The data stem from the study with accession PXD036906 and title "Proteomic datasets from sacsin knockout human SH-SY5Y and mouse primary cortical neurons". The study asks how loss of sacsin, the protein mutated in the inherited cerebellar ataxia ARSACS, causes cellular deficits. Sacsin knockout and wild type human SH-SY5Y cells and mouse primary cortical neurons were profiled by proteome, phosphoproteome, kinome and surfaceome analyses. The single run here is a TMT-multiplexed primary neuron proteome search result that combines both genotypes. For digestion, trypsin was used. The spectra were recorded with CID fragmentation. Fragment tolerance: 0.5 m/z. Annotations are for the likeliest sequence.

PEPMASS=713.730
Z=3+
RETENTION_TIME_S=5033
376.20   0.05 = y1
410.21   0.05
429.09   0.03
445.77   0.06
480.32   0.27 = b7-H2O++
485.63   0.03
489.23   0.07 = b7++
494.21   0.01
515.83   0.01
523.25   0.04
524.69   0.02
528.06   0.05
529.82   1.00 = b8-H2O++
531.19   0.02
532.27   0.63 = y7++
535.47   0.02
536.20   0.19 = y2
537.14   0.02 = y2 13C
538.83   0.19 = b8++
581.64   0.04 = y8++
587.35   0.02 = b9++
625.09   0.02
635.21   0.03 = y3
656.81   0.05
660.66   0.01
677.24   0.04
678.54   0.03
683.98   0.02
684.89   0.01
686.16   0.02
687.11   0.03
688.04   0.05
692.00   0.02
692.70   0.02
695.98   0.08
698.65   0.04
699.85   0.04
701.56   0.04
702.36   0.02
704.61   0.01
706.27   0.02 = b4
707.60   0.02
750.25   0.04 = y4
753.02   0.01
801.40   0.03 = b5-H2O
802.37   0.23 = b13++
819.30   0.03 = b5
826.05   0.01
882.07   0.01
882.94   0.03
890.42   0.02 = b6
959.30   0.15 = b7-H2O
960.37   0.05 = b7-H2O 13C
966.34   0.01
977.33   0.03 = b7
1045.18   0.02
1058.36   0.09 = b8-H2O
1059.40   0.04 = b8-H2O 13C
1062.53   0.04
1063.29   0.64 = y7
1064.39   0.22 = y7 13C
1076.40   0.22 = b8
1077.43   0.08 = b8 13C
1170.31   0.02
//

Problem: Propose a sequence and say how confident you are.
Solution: {"[TMT6plex]-LVTYLASVPSEDVC[Carbamidomethyl]K[TMT6plex]": "confident, 99%"}

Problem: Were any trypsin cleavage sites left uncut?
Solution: None present.

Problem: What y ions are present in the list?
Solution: y1, y2, y3, y4, y7 and y8.